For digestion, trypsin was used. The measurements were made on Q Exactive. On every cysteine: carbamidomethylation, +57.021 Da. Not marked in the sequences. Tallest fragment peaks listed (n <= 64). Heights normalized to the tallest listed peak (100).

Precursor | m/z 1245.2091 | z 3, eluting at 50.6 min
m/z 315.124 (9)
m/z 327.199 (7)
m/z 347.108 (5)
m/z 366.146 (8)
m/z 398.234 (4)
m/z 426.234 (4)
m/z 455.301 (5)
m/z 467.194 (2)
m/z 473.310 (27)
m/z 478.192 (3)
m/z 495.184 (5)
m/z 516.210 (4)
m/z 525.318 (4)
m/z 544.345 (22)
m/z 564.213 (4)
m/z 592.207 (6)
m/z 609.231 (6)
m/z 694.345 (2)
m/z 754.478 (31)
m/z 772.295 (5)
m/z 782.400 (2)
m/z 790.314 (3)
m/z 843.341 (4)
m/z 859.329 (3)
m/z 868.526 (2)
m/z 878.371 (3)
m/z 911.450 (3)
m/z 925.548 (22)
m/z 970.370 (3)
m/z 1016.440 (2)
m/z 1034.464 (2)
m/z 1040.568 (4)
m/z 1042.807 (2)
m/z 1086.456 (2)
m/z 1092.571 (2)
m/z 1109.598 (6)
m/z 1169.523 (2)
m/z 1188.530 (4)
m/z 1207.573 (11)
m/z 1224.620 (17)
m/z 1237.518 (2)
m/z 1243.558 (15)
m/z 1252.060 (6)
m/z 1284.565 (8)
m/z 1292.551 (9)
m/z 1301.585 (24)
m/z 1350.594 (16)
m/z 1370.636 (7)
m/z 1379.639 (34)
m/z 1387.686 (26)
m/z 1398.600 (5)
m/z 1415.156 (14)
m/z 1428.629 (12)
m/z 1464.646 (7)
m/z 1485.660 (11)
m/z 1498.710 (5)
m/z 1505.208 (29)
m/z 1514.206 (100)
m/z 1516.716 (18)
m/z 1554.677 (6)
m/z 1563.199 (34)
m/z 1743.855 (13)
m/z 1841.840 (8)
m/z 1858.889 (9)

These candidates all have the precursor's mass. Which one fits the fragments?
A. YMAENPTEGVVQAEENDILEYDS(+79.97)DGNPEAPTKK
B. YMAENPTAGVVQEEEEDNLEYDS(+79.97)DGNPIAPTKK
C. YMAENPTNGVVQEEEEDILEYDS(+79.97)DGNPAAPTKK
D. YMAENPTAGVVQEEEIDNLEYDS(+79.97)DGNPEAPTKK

YMAENPTAGVVQEEEEDNLEYDS(+79.97)DGNPIAPTKK (B). b and y ions that find a matching peak: 6 for A, 17 for B, 7 for C and 10 for D.

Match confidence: 0.99
Peaks accounted for:
ion	m/z
b3	366.146
PTAGV internal	426.234
y4-H2O	455.301
a4	467.194
y4	473.310
b4	495.184
y5	544.345
b5-NH3	592.207
b5	609.231
y13-H3PO4++	694.345
y7	754.478
b7-NH3	790.314
y8	868.526
b8	878.371
y9	925.548
b10-H2O	1016.440
b10	1034.464
y10	1040.568
y11-H3PO4	1109.598
y11	1207.573
y12-H3PO4	1224.620
y22-H3PO4++	1252.060
y22-NH3++	1292.551
y23-H3PO4++	1301.585
y23++	1350.594
y25-H3PO4++	1379.639
y13-H3PO4	1387.686
y26-H3PO4++	1415.156
y25++	1428.629
y13	1485.660
y28-H3PO4++	1514.206
y14-H3PO4	1516.716
y28-NH3++	1554.677
y28++	1563.199
y16-H3PO4	1743.855
y16	1841.840
y17-H3PO4	1858.889